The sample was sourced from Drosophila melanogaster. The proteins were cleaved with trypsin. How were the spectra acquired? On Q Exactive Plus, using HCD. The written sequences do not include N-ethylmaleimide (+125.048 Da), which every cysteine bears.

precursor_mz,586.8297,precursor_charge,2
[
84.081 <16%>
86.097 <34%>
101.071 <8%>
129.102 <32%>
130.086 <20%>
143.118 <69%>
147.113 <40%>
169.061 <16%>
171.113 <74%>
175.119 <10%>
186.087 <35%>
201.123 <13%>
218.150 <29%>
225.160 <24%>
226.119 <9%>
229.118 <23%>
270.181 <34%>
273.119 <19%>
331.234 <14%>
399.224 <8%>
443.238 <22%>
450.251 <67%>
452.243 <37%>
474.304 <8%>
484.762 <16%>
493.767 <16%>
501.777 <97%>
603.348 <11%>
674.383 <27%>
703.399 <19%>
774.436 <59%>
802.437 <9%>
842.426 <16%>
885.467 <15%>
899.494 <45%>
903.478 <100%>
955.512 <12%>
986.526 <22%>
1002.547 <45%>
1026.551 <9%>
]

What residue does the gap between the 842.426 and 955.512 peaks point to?
The observed gap, 113.086, agrees with the residue mass of leucine or isoleucine (L/I), 113.084.

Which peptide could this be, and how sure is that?
GLVEADKEIAK (99%)

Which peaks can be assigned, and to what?
903.478 y8 | 501.777 y9^2 | 171.113 b2 | 143.118 a2 | 774.436 y7 | 1002.547 y9 | 147.113 y1 | 452.243 y8^2 | 270.181 b3 | 86.097 imm. L/I | 129.102 y1-H2O | 218.150 y2 | 229.118 internal VE | 443.238 y8-H2O^2 | 130.086 y1-NH3 | 703.399 y6 | 84.081 imm. K-NH3 | 842.426 b8 | 885.467 y8-H2O | 331.234 y3 | 201.123 y2-NH3 | 955.512 b9 | 1026.551 b10 | 399.224 b4
Looks chimeric with: GQSPQAESLVR, charge 2, m/z 586.31; its peaks: 175.119 y1 | 186.087 b2 | 273.119 b3 | 474.304 y4 | 603.348 y5 | 674.383 y6 | 802.437 y7 | 899.494 y8 | 986.526 y9